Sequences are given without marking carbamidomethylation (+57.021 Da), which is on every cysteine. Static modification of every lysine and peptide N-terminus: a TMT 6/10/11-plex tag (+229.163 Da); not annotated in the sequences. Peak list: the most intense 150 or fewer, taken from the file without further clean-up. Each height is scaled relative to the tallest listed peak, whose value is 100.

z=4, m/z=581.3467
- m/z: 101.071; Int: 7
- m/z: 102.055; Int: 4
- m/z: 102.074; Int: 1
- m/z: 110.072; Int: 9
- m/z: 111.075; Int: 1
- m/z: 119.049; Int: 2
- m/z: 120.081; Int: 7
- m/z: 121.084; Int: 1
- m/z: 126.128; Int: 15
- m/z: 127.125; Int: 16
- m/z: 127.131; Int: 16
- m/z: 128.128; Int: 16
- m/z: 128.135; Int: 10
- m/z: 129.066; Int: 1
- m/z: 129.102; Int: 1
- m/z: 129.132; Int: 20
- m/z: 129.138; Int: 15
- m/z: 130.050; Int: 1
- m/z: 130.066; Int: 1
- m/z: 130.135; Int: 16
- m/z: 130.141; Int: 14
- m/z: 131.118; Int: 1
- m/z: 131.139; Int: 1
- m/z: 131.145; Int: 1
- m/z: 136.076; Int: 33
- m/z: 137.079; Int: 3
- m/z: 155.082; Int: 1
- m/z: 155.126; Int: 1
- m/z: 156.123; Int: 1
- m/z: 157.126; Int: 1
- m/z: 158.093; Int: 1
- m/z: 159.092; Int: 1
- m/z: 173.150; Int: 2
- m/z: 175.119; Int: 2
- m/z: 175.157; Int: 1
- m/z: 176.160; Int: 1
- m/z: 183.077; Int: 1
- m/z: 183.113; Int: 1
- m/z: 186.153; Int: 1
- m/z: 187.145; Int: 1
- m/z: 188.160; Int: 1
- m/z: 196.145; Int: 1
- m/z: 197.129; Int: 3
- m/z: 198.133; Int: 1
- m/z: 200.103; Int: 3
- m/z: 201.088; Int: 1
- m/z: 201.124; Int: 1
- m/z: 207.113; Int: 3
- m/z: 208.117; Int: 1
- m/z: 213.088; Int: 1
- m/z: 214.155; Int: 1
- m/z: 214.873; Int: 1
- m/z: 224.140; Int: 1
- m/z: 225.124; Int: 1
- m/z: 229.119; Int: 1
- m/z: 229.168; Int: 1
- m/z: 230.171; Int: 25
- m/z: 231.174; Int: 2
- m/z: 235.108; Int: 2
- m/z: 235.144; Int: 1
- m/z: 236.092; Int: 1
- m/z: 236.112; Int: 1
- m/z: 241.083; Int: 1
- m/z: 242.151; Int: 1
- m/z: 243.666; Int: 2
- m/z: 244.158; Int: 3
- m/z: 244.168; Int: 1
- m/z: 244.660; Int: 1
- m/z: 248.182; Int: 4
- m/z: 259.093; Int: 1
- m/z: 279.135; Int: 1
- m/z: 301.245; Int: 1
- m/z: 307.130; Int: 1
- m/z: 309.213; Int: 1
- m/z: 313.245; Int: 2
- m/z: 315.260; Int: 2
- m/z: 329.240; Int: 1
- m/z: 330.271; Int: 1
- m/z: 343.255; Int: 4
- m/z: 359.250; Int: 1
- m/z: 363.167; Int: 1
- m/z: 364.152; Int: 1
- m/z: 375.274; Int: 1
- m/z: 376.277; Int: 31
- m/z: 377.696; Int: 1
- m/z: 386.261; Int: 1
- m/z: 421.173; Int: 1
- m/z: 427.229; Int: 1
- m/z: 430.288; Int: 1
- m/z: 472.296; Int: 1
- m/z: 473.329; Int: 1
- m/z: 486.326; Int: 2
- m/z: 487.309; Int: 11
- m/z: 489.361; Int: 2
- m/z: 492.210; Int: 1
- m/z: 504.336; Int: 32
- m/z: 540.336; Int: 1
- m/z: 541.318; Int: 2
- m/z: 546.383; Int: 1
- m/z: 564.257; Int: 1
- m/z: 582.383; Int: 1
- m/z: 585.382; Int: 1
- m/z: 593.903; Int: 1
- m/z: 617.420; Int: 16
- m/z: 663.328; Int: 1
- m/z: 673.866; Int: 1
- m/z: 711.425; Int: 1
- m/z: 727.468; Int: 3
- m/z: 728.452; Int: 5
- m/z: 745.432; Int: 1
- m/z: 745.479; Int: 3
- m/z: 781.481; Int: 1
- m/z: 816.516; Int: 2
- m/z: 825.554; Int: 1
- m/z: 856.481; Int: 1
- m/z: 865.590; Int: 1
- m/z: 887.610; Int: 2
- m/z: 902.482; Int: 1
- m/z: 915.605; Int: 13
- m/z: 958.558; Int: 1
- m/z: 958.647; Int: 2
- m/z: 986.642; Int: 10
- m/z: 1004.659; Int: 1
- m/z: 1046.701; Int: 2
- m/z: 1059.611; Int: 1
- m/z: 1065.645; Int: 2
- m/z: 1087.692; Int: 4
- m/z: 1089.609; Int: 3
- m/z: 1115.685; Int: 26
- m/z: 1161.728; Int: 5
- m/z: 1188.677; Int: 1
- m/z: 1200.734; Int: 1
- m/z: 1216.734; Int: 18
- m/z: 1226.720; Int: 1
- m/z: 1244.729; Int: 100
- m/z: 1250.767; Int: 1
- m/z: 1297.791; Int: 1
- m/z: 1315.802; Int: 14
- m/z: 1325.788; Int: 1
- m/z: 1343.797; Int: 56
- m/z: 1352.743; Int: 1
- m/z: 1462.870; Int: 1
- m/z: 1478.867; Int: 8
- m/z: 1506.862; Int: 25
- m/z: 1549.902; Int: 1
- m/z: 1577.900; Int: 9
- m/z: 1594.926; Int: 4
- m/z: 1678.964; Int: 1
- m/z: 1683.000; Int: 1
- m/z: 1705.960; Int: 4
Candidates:
1. LSQKAEEVYAQLQK (99%)
Mods: only the fixed ones
Formula: C96[13C]12H179N22[15N]3O30
Bonds covered: 12 of 13
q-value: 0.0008
Order not shown by the fragments: Q3-K4
Interpreted peaks: 101.071 -> immonium Q, 102.055 -> immonium E, 102.074 -> immonium Q 13C, 126.128 -> reporter, 127.125 -> reporter, 127.131 -> reporter, 128.128 -> reporter, 128.135 -> reporter, 129.132 -> reporter, 129.138 -> reporter, 130.135 -> reporter, 130.141 -> reporter, 131.139 -> reporter, 131.145 -> reporter, 136.076 -> immonium Y, 137.079 -> immonium Y 13C, 183.077 -> AE-H2O internal, 200.103 -> AQ internal, 201.088 -> AE internal, 201.124 -> EV-CO internal, 207.113 -> YA-CO internal, 208.117 -> YA-CO internal 13C, 214.155 -> QL-CO internal, 229.119 -> EV internal, 230.171 -> intact tag, 231.174 -> intact tag 13C, 235.108 -> YA internal, 236.112 -> YA internal 13C, 241.083 -> EE-H2O internal, 242.151 -> QL internal, 244.158 -> y2-NH3 2+, 244.660 -> y2-NH3 2+ 13C, 259.093 -> EE internal, 309.213 -> y3 2+, 315.260 -> a1, 343.255 -> b1, 359.250 -> y1-NH3, 363.167 -> YAQ internal, 376.277 -> y1, 430.288 -> b2, 486.326 -> y2-H2O, 487.309 -> y2-NH3, 504.336 -> y2, 540.336 -> b3-H2O, 541.318 -> b3-NH3, 617.420 -> y3, 727.468 -> y4-H2O, 728.452 -> y4-NH3, 745.479 -> y4, 816.516 -> y5, 887.610 -> a4, 915.605 -> b4, 958.647 -> a5, 986.642 -> b5, 1087.692 -> a6, 1115.685 -> b6, 1216.734 -> a7, 1226.720 -> b7-H2O, 1244.729 -> b7, 1315.802 -> a8, 1325.788 -> b8-H2O, 1343.797 -> b8, 1478.867 -> a9, 1506.862 -> b9, 1549.902 -> a10, 1577.900 -> b10, 1705.960 -> b11

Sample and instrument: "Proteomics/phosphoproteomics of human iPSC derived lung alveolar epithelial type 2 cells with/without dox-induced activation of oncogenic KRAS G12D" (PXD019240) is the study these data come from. The sample was taken from Homo sapiens. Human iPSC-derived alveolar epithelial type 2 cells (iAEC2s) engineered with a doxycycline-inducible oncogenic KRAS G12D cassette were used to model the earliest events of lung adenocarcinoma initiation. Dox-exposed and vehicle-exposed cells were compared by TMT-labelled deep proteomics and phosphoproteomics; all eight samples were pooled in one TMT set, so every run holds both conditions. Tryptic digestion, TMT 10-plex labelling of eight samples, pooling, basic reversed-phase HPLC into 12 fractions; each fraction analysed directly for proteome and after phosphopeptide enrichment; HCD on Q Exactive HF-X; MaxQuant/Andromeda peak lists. The proteins had been digested by trypsin. Data acquired on Q Exactive HF-X. The peak lists were processed by MaxQuant, which moves fragments of known charge to their 1+ m/z.